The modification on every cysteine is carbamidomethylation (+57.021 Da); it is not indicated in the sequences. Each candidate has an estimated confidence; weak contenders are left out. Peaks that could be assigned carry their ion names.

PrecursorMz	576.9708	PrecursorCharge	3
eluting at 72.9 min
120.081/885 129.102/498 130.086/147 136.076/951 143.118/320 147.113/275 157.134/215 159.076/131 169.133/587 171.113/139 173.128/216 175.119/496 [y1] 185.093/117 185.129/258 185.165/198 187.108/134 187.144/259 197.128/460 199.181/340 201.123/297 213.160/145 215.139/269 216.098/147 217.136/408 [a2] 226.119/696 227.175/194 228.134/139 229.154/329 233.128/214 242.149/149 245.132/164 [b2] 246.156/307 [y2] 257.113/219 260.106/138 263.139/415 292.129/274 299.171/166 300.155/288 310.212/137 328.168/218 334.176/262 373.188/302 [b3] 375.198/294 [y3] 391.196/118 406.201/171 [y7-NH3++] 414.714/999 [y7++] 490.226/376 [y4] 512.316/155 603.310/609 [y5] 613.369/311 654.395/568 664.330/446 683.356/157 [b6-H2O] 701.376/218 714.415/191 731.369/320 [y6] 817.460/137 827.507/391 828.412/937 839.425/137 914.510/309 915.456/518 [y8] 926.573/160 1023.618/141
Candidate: IMQINTLSPQLDEAR (99%)
Modifications: none; Chemical formula: C73H125N21O25S; Monoisotopic mass: 1727.8876 Da; Error: +1.7 ppm; Cleavages seen: 10 of 14; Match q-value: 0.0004; From protein: Uncharacterized protein (GL50803_0017249, A8BAF5); Residues: 633-647
Probably co-isolated: MPVLTPLEVR [z=2] - b3 328.168, y5 613.369, y6 714.415, y8 926.573, y9 1023.618

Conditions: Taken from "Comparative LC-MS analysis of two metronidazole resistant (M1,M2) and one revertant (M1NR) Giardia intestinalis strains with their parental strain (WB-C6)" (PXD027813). Sample from Giardia lamblia ATCC 50803. Sample conditions: material: trophozoite cells; medium: TYI-S-33; strain: WB-C6; genotype: parental, metronidazole sensitive. Digestion enzyme: trypsin. These are HCD spectra acquired on Q Exactive Plus.